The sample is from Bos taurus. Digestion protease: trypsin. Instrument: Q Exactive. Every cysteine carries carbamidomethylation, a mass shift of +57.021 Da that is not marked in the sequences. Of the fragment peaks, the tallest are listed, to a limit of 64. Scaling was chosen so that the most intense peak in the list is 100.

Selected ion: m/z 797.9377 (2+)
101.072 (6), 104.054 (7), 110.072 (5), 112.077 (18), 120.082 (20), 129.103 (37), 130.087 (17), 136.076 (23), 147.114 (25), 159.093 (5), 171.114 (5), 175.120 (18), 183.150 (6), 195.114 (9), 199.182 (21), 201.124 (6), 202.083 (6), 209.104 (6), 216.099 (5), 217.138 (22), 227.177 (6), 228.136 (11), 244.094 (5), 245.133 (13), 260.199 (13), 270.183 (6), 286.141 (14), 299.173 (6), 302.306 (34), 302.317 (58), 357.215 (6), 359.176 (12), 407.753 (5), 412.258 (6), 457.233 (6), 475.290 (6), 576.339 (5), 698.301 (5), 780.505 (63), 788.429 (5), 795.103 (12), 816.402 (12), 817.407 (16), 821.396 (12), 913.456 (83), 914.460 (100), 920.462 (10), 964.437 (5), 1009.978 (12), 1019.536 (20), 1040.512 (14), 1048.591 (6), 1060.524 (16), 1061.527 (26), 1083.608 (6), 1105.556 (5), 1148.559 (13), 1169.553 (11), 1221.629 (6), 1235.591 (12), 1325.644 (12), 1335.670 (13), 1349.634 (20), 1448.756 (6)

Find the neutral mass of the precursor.
Subtract 1.00728 from the m/z and multiply the result by 2: 1593.861 Da.

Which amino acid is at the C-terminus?
K = lysine.

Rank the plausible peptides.
FRGPFTDVVTTNLK
Probability: 99%

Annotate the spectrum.
120.08 [immonium F], 129.10 [y1-H2O], 130.09 [y1-NH3], 147.11 [y1], 260.20 [y2], 357.22 [y3-NH3], 475.29 [y4], 576.34 [y5], 821.40 [b7], 920.46 [b8], 1019.54 [b9], 1221.63 [b11], 1335.67 [b12], 1448.76 [b13]